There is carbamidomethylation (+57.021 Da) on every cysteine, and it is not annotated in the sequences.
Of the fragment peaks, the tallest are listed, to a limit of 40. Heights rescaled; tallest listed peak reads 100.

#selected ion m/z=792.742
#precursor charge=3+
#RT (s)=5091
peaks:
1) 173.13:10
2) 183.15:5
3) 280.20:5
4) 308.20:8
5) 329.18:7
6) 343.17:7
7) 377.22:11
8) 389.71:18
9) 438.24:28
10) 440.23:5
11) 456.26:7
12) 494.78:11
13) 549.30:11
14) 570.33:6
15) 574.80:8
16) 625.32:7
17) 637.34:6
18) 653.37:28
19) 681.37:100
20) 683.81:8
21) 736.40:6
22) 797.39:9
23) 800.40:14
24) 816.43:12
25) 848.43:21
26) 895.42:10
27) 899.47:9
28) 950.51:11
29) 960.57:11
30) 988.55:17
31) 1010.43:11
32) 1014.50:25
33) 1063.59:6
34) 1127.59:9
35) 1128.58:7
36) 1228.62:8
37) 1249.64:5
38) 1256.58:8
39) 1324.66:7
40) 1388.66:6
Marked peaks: {"y3 +MVK": 377.22, "y5 +M(+15.99)I": 637.34, "y6 +Y": 800.40, "y7 +V": 899.47, "y8 +D": 1014.50, "y10 +TI": 1228.62, "y11 +C": 1388.66, "y14++ +PPI": 848.43, "b3 +GER": 343.17, "b4 +L": 456.26, "b6 +PQ": 681.37, "b7++ +P": 389.71, "b8++ +P": 438.24, "b9 +I": 988.55, "b9++": 494.78, "b10++ +C": 574.80, "b11 +T": 1249.64, "b11++": 625.32, "y6-CH4SO": 736.40, "y9-CH4SO": 1063.59, "y11-CH4SO": 1324.66, "y14-CH4SO++": 816.43, "a6": 653.37, "internal PPI": 308.20}
Matches: {"GERLPQPPICTIDVYM(+15.99)IMVK": 0.80, "GERLPQPPICTIDVYMIM(+15.99)VK": 0.15}
These differ only in where the modification sits.
Measured neutral mass: 2375.204 Da

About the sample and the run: The biological source of the sample is Homo sapiens. Experimental condition: material: cells; genotype: EGFR T1041A; extract: EGFR immunoprecipitate; method: AP-MS, Q Exactive. Protein digestion was performed with trypsin. How were the ions fragmented? By HCD.